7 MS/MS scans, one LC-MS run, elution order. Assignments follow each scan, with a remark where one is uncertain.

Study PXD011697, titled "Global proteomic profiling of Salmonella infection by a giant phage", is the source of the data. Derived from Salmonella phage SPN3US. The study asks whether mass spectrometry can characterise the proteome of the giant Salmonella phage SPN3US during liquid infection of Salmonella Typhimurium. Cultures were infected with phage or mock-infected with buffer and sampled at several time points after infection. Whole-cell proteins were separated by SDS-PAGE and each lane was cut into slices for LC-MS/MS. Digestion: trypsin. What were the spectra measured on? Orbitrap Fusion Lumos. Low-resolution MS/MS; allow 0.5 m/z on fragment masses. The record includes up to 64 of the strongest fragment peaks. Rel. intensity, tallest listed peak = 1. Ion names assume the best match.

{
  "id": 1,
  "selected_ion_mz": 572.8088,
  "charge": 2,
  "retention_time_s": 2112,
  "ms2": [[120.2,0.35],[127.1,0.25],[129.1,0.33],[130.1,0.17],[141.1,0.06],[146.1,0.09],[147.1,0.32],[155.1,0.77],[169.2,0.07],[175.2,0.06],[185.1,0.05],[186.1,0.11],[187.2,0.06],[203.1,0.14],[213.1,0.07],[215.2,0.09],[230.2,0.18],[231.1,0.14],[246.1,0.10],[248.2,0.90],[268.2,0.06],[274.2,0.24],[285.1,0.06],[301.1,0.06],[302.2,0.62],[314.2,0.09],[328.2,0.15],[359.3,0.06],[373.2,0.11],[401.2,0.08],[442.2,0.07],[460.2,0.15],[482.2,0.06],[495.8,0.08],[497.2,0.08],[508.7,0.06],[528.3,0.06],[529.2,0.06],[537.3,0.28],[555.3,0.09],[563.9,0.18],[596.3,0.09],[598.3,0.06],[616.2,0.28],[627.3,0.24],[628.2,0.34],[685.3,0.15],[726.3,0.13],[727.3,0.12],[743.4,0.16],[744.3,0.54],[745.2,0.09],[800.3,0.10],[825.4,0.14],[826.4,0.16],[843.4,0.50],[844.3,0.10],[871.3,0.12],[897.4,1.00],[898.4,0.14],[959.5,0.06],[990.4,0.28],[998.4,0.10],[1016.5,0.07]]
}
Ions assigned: 897.4 [b8]; 248.2 [y2]; 155.1 [b2]; 302.2 [b3]; 744.3 [y6]; 843.4 [y7]; 120.2 [imm F]; 129.1 [y1-H2O]; 147.1 [y1]; 990.4 [y8]; 616.2 [y5]; 127.1 [a2]; 274.2 [a3]; 563.9 [parent-H2O^2]; 230.2 [y2-H2O]; 826.4 [y7-NH3]; 685.3 [b6]; 460.2 [y4]; 898.4 [b8 M+1]; 825.4 [y7-H2O]; 726.3 [y6-H2O]; 998.4 [b9]; 844.3 [y7 M+1]; 745.2 [y6 M+1]; 401.2 [b4]; 495.8 [y8^2]; 442.2 [y4-H2O]; 285.1 [b3-NH3]; 529.2 [b5]; 598.3 [y5-H2O]
Sequence: (+26.02)-AGFVQRPDTK
How sure: highly likely, 85%
Competing matches: something unlisted (less likely, 15%)
Mods: an acetaldehyde adduct on the N-terminus
Precursor mass error: -0.5 ppm
Bond coverage: 7 of 9
Protein: Uncharacterized protein (SPN3US_0181, G5DES4)
Residues: 133-142

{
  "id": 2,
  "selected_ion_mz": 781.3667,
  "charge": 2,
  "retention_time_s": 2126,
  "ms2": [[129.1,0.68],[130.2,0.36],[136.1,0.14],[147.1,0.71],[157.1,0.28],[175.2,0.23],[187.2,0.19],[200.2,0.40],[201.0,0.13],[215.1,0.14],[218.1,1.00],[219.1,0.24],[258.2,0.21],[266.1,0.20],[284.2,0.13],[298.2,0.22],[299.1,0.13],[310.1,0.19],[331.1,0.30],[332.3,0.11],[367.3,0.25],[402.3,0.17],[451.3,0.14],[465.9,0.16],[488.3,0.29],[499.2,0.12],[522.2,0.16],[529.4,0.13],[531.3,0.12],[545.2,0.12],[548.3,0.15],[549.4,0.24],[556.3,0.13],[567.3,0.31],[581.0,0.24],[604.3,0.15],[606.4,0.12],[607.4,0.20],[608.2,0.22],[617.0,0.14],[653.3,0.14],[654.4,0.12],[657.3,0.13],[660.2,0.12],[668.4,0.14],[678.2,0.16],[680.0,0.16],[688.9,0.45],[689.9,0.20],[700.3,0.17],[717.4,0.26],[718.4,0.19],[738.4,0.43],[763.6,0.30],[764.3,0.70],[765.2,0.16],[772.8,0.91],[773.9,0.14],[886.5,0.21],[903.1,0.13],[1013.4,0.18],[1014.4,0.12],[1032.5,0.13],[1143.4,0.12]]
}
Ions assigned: 218.1 [y2]; 147.1 [y1]; 129.1 [y1-H2O]; 200.2 [y2-H2O]; 331.1 [y3]; 581.0 [b6 or b11^2]; 266.1 [b3-H2O]; 187.2 [b2]; 1013.4 [b10-H2O]; 402.3 [y4]; 700.3 [b7-H2O]; 604.3 [y11^2]; 284.2 [b3]; 1143.4 [b11-NH3]; 531.3 [y5]; 1014.4 [b10-H2O M+1]
Sequence: EGPAED(-18.01)HANQEAIAK
How sure: about even, 60%
Competing matches: EGPAE(-18.01)DHANQEAIAK (less likely, 25%); something unlisted (less likely, 15%)
The site of the modification is ambiguous.

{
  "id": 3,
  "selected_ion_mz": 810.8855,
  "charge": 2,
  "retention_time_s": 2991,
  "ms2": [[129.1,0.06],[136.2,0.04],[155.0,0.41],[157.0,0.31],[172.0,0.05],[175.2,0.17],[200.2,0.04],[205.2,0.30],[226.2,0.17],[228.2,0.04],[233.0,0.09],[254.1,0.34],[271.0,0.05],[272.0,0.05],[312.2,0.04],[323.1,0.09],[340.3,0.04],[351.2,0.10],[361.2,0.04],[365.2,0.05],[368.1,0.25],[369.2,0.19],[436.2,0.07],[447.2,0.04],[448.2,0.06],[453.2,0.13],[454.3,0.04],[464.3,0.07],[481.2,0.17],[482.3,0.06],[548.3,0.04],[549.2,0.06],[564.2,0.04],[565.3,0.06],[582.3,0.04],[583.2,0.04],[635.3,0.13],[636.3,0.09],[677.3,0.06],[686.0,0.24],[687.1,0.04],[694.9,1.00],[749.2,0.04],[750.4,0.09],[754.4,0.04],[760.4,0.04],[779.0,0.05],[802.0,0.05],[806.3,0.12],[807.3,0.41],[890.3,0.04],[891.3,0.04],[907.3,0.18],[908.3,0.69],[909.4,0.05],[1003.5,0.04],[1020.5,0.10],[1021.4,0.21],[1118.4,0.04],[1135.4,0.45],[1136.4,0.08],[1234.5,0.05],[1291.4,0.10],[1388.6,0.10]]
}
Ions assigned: 694.9 [y14^2]; 908.3 [y9]; 1135.4 [y11]; 807.3 [y8]; 157.0 [y1-H2O]; 686.0 [y14-H2O^2]; 1021.4 [y10]; 175.2 [y1]; 1291.4 [y13]; 1388.6 [y14]; 233.0 [b2]; 750.4 [y7]; 636.3 [y6]; 1136.4 [y11 M+1]; 448.2 [y4]; 549.2 [y5]; 909.4 [y9 M+1]; 802.0 [parent-H2O^2]; 1234.5 [y12]; 583.2 [b6-NH3]; 1003.5 [y10-H2O]; 760.4 [y15^2]; 582.3 [b6-H2O]; 891.3 [y9-NH3]; 890.3 [y9-H2O]; 361.2 [y3]; 312.2 [b3-H2O]; 1118.4 [y11-NH3]
Sequence: TMPGVNLTGNSTSGQ(+0.98)R
How sure: highly likely, 85%
Competing matches: TMPGVNLTGN(+0.98)STSGQR (less likely, 10%)
The site of the modification is ambiguous.
Mods: deamidation on Q15
Formula: C64H109N21O26S
Precursor mass error: -0.5 ppm
Bond coverage: 14 of 15

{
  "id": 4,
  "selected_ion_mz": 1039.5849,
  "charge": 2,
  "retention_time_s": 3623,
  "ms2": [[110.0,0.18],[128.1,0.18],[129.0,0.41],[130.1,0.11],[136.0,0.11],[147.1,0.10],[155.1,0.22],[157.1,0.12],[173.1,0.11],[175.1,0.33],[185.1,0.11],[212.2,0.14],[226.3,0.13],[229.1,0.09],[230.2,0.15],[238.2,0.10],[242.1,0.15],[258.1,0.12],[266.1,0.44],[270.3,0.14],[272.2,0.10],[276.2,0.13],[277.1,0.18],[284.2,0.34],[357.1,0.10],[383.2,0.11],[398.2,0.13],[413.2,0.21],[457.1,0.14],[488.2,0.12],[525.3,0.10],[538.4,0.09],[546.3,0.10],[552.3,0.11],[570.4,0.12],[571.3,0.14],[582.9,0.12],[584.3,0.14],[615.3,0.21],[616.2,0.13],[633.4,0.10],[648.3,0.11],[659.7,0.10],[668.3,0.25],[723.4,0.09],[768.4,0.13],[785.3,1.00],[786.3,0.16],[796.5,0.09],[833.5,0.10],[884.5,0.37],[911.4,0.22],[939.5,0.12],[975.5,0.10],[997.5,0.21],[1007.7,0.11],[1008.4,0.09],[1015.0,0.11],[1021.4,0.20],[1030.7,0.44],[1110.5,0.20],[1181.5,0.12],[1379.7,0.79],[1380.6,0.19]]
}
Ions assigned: 785.3 [y7]; 1379.7 [y13]; 266.1 [b2-H2O]; 1030.7 [parent-H2O^2]; 884.5 [y8]; 284.2 [b2]; 175.1 [y1]; 413.2 [b3]; 997.5 [y9]; 1110.5 [y10]; 1380.6 [y13 M+1]; 128.1 [a1]; 786.3 [y7 M+1]; 571.3 [b5]; 276.2 [y2]; 768.4 [a7 or y7-NH3]; 157.1 [y1-H2O]; 258.1 [y2-H2O]; 833.5 [y16^2]
Sequence: (+42.01)-LQEGTKPTALLVPQQGVTR
How sure: highly likely, 85%
Competing matches: something unlisted (less likely, 15%)
Mods: acetylation on the N-terminus
Formula: C91H156N26O29
Precursor mass error: +1.0 ppm
Bond coverage: 10 of 18

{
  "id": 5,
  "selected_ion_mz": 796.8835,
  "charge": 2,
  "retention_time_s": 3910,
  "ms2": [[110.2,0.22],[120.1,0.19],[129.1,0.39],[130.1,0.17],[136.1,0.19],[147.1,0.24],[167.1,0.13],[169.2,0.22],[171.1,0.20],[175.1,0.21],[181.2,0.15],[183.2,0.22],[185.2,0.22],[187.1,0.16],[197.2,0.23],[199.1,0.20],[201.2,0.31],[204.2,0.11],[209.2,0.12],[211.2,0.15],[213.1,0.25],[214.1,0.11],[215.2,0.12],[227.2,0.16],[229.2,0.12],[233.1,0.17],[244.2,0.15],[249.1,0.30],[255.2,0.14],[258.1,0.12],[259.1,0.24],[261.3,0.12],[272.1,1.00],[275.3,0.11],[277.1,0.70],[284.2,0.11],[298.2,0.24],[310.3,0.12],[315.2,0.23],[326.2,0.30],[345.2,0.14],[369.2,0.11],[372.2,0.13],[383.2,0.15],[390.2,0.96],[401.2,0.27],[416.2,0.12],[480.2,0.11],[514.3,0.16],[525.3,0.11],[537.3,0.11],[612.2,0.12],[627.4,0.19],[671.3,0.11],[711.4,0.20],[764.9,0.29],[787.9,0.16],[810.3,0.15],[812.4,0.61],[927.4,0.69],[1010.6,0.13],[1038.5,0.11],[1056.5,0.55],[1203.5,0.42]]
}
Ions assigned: 272.1 [y2]; 390.2 [b3]; 277.1 [b2]; 927.4 [y8]; 812.4 [y7]; 1056.5 [y9]; 1203.5 [y10]; 249.1 [a2]; 401.2 [y3]; 259.1 [b2-H2O]; 175.1 [y1]; 627.4 [y5]; 120.1 [imm F]; 514.3 [y4]; 787.9 [parent-H2O^2]; 810.3 [a7]; 372.2 [b3-H2O]; 537.3 [b4]; 1038.5 [y9-H2O]
Sequence: M(+15.99)ELFEN(+0.98)GQIIEPR
How sure: almost certain, 99%
Competing matches: -
Mods: oxidation on M1 and deamidation on N6
Formula: C69H109N17O24S
Precursor mass error: -1.7 ppm
Bond coverage: 10 of 12
Protein: Uncharacterized protein (SPN3US_0061, G5DEF4)
Residues: 379-391

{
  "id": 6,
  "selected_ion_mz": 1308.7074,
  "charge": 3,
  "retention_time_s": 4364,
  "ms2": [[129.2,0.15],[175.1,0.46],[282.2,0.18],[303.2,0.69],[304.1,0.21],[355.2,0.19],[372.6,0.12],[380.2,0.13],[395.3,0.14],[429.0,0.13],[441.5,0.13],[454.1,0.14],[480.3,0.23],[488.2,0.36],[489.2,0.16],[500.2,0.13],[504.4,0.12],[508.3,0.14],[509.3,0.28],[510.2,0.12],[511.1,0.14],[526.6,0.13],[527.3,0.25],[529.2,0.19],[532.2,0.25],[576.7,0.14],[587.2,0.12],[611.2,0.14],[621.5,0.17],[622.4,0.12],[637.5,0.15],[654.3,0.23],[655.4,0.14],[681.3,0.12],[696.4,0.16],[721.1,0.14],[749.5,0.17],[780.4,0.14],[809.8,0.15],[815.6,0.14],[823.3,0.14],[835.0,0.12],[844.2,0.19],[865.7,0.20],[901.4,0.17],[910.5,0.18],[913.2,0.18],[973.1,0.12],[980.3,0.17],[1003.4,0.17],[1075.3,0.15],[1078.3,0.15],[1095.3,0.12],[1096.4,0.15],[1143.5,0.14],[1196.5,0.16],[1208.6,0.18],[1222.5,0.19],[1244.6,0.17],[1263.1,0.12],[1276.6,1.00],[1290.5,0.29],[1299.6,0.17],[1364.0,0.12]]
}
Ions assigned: 1276.6 [b12-NH3]; 303.2 [y2]; 175.1 [y1]; 1290.5 [b26^2]; 480.3 [a4]; 654.3 [y5]; 844.2 [y17^2 or y25^3]; 1222.5 [y36^3]; 1208.6 [y24^2]; 621.5 [b5]; 749.5 [b6]; 1196.5 [b11]; 508.3 [b4]; 815.6 [y16^2]; 395.3 [b3]; 500.2 [y4-NH3]; 1364.0 [y27^2]
Sequence: KEHLIQFGGGEPVDGKPIAVYGAGTGLGVAHLVHVDKR at M+2
How sure: highly likely, 90%
Competing matches: -
Mods: none
Formula: C177H281N51O50
Bond coverage: 12 of 37

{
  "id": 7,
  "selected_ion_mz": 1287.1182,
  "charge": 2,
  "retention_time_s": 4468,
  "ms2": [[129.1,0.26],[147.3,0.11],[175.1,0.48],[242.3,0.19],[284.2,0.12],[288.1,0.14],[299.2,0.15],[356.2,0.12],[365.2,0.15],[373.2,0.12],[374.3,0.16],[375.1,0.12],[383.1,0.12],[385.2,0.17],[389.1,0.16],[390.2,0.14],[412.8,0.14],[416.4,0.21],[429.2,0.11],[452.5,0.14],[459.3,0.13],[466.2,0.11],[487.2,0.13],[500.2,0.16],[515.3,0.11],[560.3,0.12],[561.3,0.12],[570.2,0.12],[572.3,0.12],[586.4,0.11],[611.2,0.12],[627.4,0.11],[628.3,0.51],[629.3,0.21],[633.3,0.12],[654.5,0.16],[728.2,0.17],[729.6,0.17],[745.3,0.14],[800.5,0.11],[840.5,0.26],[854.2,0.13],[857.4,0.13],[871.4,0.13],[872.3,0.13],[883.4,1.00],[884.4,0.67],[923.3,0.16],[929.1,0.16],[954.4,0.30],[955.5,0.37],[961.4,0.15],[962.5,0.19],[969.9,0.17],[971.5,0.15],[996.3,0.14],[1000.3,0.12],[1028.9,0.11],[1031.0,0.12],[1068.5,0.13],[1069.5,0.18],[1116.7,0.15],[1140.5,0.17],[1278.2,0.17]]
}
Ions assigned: 883.4 [y8]; 884.4 [y8 M+1]; 628.3 [y5]; 175.1 [y1]; 954.4 [y9]; 629.3 [y5 M+1]; 416.4 [y3]; 242.3 [b2]; 729.6 [y6]; 728.2 [b7-NH3]; 299.2 [b3]; 288.1 [y2]; 745.3 [b7]; 1068.5 [y10]; 857.4 [b8-NH3]; 383.1 [b4-NH3]; 611.2 [y5-NH3]
Sequence: QLGTTDEELADM(+15.99)IANAPGTPDQIR at M+1
How sure: more likely than not, 80%
Competing matches: QLGTTDEELADM(+15.99)IAN(+0.98)APGTPDQIR (less likely, 10%)
A deamidated peptide is hard to tell from a heavier isotope of the unmodified one.
Protein: Putative terminase large subunit (SPN3US_0260, G5DF03)
Residues: 325-348